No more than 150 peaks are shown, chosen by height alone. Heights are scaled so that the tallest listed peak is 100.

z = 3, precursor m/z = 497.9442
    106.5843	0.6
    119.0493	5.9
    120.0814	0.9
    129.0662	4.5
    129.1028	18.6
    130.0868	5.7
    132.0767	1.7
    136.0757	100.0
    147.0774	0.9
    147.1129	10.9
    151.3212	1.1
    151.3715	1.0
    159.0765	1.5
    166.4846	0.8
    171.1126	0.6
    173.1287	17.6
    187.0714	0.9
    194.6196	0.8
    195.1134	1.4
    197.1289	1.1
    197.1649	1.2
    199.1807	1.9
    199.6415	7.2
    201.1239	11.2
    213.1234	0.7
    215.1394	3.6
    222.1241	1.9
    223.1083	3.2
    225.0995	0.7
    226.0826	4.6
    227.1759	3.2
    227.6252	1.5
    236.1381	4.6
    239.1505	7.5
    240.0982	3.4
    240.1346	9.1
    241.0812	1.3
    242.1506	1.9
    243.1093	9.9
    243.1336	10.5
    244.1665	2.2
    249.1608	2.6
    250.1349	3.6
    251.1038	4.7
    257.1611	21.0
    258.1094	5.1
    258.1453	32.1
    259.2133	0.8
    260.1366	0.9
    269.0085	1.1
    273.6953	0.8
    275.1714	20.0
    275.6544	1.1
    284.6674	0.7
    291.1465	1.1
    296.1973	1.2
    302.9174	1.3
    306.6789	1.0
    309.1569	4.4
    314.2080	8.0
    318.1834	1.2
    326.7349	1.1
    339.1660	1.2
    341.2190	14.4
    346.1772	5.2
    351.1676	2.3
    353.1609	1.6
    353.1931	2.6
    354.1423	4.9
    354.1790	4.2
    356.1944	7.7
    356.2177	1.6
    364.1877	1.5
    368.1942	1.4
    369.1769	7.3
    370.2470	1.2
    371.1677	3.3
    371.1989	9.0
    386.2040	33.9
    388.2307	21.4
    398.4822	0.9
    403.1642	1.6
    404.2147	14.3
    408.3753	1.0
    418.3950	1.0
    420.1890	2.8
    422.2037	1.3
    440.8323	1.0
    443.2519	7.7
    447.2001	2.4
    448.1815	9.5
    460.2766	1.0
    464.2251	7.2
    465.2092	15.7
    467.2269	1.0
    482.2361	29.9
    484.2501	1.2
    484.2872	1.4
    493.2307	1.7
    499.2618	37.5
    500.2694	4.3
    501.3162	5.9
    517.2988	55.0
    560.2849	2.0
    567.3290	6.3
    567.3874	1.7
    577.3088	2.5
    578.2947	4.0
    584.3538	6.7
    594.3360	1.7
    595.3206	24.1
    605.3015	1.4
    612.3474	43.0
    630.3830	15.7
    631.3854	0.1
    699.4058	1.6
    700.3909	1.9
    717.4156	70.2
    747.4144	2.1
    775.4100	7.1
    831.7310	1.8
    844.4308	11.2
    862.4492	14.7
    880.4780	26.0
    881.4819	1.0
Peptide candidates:
1. KQNQLYSILEQK 0.99
Mods: none
Theoretical neutral mass: 1490.8093 Da
Precursor error: +1.0 ppm
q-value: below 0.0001
Fragment ions: 129.1028: y1-H2O; 130.0868: y1-NH3; 136.0757: Imm-Y; 147.1129: y1; 173.1287: internal SI-CO; 199.1807: internal IL-CO; 201.1239: internal SI; 215.1394: internal LE-CO; 223.1083: internal YS-CO; 227.1759: internal IL; 239.1505: b2-H2O; 240.0982: internal EQ-H2O; 240.1346: b2-NH3; 242.1506: internal QL; 243.1093: internal QN; 243.1336: internal LE; 250.1349: b4++; 251.1038: internal YS; 257.1611: b2; 258.1094: internal EQ; 258.1453: y2-NH3; 275.1714: y2; 296.1973: internal SIL-H2O; 306.6789: b5++; 314.2080: internal SIL; 346.1772: internal LYS-H2O; 353.1931: b3-H2O; 354.1790: b3-NH3; 356.1944: internal NQL; 356.2177: internal ILE; 364.1877: internal LYS; 371.1677: internal QNQ; 386.2040: y3-H2O; 404.2147: y3; 443.2519: internal SILE; 482.2361: b4-NH3; 484.2501: internal QNQL; 517.2988: y4; 584.3538: a5; 594.3360: b5-H2O; 595.3206: b5-NH3; 612.3474: b5; 630.3830: y5; 631.3854: y5 isotope; 699.4058: y6-H2O; 700.3909: y6-NH3; 717.4156: y6; 747.4144: a6; 775.4100: b6; 844.4308: b7-H2O; 862.4492: b7; 880.4780: y7; 881.4819: y7 isotope

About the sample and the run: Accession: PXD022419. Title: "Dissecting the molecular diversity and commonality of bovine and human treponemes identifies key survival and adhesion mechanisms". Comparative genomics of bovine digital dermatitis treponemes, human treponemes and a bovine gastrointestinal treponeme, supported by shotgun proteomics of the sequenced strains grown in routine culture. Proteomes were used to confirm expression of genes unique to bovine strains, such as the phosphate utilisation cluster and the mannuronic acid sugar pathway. The sample: organism: Treponema phagedenis; material: cell pellet. Protein digestion was performed with trypsin. MS used: Q Exactive.